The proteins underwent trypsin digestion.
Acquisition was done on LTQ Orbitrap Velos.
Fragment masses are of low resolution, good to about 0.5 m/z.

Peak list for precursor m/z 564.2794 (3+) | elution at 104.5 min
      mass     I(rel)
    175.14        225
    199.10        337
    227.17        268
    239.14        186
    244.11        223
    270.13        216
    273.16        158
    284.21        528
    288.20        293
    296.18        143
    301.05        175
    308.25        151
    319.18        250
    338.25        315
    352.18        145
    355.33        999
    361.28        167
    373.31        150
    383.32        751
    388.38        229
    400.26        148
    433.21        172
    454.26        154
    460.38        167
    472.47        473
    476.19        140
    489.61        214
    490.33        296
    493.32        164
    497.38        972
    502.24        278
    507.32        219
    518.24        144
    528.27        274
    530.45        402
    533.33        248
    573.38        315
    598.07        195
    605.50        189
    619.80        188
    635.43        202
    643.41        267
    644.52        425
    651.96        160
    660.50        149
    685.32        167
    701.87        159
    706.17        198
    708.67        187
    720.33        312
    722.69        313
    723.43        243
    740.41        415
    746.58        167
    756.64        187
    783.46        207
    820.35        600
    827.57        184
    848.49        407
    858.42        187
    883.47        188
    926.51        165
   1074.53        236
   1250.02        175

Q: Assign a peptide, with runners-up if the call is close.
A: C(+57.02)VLVYGQMNEPPGAR
Est. probability: 99%

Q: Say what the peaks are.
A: 175.14 -> y1; 373.31 -> b3; 400.26 -> y4; 454.26 -> b4-H2O; 472.47 -> b4; 476.19 -> b8++; 497.38 -> y5; 533.33 -> b9++; 598.07 -> b10++; 635.43 -> b5; 723.43 -> b13++ or y7-NH3; 740.41 -> y7; 820.35 -> b7